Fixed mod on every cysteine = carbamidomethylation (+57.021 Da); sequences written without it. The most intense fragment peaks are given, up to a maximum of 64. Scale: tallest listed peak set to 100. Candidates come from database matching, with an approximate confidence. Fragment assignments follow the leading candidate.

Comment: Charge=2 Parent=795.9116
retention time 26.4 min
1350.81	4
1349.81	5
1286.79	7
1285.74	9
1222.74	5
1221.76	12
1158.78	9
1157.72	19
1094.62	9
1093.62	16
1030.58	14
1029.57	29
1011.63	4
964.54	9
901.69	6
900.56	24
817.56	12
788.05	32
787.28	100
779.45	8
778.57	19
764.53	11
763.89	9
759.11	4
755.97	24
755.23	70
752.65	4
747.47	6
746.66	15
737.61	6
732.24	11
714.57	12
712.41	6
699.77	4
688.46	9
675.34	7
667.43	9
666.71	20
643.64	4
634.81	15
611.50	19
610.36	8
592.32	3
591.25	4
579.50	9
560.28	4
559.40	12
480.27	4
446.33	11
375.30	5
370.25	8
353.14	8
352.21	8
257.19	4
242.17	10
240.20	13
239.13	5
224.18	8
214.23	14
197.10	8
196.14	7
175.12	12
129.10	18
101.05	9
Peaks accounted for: y1 +R = 175.12, y3 +TV = 375.30, y4 +A = 446.33, y5 +L = 559.40, y6 +E = 688.46, y7 +E = 817.56, y8 +M[Oxidation] = 964.54, y9 +E = 1093.62, y10 +K = 1221.76, y10++ = 611.50, y11 +Q = 1349.81, y11++ = 675.34, y12++ +L = 732.24, b2 +QL = 242.17, b3 +Q = 370.25, y2-NH3 = 257.19, b2-H2O = 224.18, b3-H2O = 352.21, b4-H2O = 480.27, b5-NH3 = 610.36, a1 = 101.05, a2 = 214.23, parent-H2O++ = 787.28, y5 13C = 560.28, y9 13C = 1094.62, y10 13C = 1222.74, y11 13C = 1350.81
Shortlist: {"QLQKEM[Oxidation]EELATVR": 0.99}
Elemental formula: C66H115N19O24S
Theoretical neutral mass: 1589.8083 Da
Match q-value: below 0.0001
Source protein: ATPase, AAA family protein (TGME49_234420, A0A125YNK2)
Position in protein: 74-86
Species: Toxoplasma gondii
Residues the ladder does not order: T11-V12

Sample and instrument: Species of origin: Toxoplasma gondii. The proteins had been digested by trypsin. MS instrument: Orbitrap Eclipse. MS2 resolution: low (0.5 m/z tolerance).